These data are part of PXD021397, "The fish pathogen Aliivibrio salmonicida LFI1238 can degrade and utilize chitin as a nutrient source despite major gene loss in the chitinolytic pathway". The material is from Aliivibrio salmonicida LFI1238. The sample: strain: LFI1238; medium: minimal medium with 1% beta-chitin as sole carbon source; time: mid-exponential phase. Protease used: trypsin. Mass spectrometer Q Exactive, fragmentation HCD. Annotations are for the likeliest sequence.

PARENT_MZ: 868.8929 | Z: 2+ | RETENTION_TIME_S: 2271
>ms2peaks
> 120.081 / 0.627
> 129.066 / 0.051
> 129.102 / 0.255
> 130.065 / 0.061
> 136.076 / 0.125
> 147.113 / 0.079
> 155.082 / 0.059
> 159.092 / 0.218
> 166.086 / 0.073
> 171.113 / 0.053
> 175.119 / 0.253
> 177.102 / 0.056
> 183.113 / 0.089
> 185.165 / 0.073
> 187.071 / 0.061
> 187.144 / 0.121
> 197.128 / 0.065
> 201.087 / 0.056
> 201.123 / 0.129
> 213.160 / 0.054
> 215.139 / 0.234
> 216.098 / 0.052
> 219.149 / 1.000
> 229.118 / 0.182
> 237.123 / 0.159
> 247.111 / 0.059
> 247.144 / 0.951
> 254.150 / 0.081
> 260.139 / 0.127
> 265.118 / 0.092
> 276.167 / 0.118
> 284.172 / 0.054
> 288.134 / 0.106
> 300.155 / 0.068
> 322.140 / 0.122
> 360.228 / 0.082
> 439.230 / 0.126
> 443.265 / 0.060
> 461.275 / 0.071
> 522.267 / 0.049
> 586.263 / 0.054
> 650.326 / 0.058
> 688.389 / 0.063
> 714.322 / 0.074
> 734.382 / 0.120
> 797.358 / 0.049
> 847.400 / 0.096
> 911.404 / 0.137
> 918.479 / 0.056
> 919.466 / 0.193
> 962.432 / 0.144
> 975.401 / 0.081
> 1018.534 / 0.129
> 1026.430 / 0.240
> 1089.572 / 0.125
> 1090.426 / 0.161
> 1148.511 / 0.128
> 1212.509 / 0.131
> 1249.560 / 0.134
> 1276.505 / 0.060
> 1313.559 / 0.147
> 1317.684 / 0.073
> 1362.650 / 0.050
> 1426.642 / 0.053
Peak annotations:
y1+ +R: 175.119
y2+ +T: 276.167
y3+ +Y: 439.230
y4+ +M(ox): 586.263
y5+ +Q: 714.322
y7+ +NM(ox): 975.401
y8+ +D: 1090.426
y9+ +W: 1276.505
b2+ +FV: 247.144
b3+ +I: 360.228
b4+ +T: 461.275
y4-CH4SO+: 522.267
y5-CH4SO+: 650.326
y6-CH4SO+: 797.358
y7-CH4SO+: 911.404
y8-CH4SO+: 1026.430
y9-CH4SO+: 1212.509
y10-CH4SO+: 1313.559
y11-CH4SO+: 1426.642
b4-H2O+: 443.265
a2+: 219.149
int(VI-CO): 185.165
int(IT-CO): 187.144
int(IT-H2O): 197.128
int(VI): 213.160
int(IT): 215.139
int(YT-CO): 237.123
int(TW-CO): 260.139
int(YT): 265.118
int(TW): 288.134
imm(F): 120.081
imm(Y): 136.076
imm(W): 159.092
Ranking:
1. FVITWDNM(ox)QM(ox)YTR (confident)
Chemical formula: C77H113N19O23S2
Calculated mass: 1735.7698 Da
Mass error: +0.8 ppm
Explained intensity: 67%
Backbone bonds with an ion: 10 of 12
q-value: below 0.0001
Precursor neutral mass: 1735.771 Da
Order taken from the database: F1-V2, N7-M8